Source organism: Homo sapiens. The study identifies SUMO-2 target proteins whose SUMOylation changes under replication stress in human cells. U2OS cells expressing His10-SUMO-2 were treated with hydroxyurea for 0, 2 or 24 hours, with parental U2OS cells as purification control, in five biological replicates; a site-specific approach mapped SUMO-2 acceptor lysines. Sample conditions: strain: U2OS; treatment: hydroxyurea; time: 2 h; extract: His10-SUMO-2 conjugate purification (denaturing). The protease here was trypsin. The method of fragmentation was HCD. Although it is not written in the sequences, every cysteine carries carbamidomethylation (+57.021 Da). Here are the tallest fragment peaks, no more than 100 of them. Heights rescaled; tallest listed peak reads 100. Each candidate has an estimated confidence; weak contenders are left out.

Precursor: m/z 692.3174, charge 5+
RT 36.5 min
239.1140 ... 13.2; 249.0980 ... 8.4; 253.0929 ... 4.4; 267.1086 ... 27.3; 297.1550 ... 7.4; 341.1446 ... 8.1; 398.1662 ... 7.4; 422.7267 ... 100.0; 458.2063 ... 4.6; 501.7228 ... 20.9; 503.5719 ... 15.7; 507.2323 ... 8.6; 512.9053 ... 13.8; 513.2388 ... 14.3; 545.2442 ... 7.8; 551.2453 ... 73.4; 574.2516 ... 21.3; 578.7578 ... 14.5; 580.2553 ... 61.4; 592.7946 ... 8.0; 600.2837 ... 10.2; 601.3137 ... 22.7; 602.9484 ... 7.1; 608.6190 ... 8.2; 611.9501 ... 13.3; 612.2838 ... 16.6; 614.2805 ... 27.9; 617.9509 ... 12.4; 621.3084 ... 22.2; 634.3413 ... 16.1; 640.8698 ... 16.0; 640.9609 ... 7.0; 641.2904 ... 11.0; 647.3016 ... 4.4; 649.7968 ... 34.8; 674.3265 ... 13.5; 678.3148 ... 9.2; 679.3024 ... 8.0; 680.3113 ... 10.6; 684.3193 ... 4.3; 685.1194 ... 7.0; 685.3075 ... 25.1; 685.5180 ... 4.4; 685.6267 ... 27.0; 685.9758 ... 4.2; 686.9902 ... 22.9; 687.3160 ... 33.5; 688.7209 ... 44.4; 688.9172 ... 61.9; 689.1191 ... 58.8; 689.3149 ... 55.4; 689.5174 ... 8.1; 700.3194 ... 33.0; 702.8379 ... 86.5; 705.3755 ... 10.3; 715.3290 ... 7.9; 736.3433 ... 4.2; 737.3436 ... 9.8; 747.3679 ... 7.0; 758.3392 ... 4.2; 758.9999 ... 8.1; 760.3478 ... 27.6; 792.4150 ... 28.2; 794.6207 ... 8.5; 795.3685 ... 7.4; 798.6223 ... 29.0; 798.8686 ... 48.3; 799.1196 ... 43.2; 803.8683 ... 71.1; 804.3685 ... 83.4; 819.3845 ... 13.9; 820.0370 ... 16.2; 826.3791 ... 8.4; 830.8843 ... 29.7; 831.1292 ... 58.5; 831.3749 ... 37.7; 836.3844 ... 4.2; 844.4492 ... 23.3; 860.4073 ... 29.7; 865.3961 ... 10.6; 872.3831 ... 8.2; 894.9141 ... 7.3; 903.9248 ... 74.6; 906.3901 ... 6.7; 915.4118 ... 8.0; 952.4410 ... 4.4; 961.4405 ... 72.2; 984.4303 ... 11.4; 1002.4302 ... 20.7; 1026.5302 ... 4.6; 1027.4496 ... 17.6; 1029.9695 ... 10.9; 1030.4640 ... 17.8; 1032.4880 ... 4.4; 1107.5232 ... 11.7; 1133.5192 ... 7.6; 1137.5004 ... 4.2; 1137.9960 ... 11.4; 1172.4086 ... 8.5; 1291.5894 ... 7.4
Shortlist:
#1 HESYRGNASPGAATHDSLSDYGPQDSRPTPMR 0.99
Modifications: none
Theoretical neutral mass: 3456.5501 Da
Precursor mass error: +0.1 ppm
Intensity explained: 68%
Bond coverage: 18 of 31
Species: Homo sapiens
Observed mass: 3456.551 Da
Residues whose order the peaks leave open: S3-A8, P10-G11, P23-D25, S26-R27, P28-R32
Fragment assignments:
239.1140	a2
249.0980	b2-H2O
253.0929	internal-HD
267.1086	b2
297.1550	internal-PGAA
341.1446	internal-PQD
398.1662	internal-GPQD
422.7267	y7 2+
458.2063	b8 2+
501.7228	b9 2+
507.2323	y13 3+
512.9053	b15 3+
513.2388	b15 3+ iso1
551.2453	b16 3+
578.7578	b11 2+
580.2553	b17 3+
592.7946	y10 2+
601.3137	y5
602.9484	y16 3+
614.2805	b12 2+
617.9509	b18 3+
621.3084	y11 2+
641.2904	y17 3+
649.7968	b13 2+
685.3075	b20 3+
686.9902	y18 3+
688.7209	prec-H2O 5+
688.9172	prec-NH3 5+
689.1191	prec-NH3 5+ iso1
689.3149	prec-NH3 5+ iso2
689.5174	prec-NH3 5+ iso3
700.3194	b14 2+
702.8379	y12 2+
760.3478	y13 2+
795.3685	y14-NH3 2+
803.8683	y14 2+
804.3685	y14 2+ iso1
819.3845	y23 3+
826.3791	b16 2+
844.4492	y7
860.4073	y15 2+
894.9141	y16-H2O 2+
903.9248	y16 2+
915.4118	b8
952.4410	y17-H2O 2+
961.4405	y17 2+
984.4303	b9-H2O
1002.4302	b9
1027.4496	b20 2+
1029.9695	y18 2+
1030.4640	y18 2+ iso1
1107.5232	y31 3+
1137.5004	b22 2+